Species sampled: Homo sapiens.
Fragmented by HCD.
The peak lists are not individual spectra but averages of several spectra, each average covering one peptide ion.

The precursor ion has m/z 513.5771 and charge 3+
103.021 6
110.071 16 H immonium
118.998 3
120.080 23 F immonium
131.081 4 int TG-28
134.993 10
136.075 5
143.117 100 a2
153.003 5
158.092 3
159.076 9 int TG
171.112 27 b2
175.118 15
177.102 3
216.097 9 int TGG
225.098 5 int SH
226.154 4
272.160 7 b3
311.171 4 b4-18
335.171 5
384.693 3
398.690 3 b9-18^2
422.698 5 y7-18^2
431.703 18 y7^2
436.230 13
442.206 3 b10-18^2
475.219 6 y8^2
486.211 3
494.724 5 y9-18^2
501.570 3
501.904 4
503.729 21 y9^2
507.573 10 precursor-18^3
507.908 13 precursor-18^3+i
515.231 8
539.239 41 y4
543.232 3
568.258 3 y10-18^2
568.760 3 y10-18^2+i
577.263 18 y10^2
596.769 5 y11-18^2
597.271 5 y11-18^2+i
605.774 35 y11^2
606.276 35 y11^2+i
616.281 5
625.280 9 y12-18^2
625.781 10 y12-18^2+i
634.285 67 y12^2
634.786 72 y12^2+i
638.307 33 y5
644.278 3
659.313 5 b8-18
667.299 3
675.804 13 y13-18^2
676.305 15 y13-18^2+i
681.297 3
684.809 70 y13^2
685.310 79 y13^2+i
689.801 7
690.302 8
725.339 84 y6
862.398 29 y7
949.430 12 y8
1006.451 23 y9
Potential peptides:
1) GLTGGFGSHSVC(+57.02)RGF (almost certain, 99%)
Modifications: carbamidomethylation on C12
Monoisotopic mass: 1537.7096 Da
Backbone bonds with an ion: 10 of 14